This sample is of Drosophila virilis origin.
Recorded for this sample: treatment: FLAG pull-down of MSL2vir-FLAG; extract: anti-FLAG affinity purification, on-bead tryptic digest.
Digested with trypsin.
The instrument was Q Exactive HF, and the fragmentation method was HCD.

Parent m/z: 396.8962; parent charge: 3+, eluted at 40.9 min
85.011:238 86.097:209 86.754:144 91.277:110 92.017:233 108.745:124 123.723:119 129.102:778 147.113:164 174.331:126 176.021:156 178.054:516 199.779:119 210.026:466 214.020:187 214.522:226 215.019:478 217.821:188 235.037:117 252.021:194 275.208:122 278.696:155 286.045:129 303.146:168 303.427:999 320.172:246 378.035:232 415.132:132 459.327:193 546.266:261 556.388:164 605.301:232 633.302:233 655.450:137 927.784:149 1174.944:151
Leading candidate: YRPESPLAKK [secure]
Formula: C54H89N15O15
Calculated mass: 1187.6663 Da
Intensity explained: 34%
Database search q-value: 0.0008
Protein match: 60S ribosomal protein L7a (Dvir\GJ16679, B4M825)
Residues: 107-116
Protein's organism: Drosophila virilis
Measured neutral mass: 1187.667 Da
Stretches of unproven order: Y1-R2, P3-E4, L7-A8
Ion assignments: 147.113 (y1), 275.208 (y2), 459.327 (y4), 556.388 (y5), 278.696 (y5^2+), 320.172 (b2), 546.266 (b4), 633.302 (b5), 129.102 (y1-H2O), 303.146 (b2-NH3), 605.301 (a5), 86.097 (imm. L/I)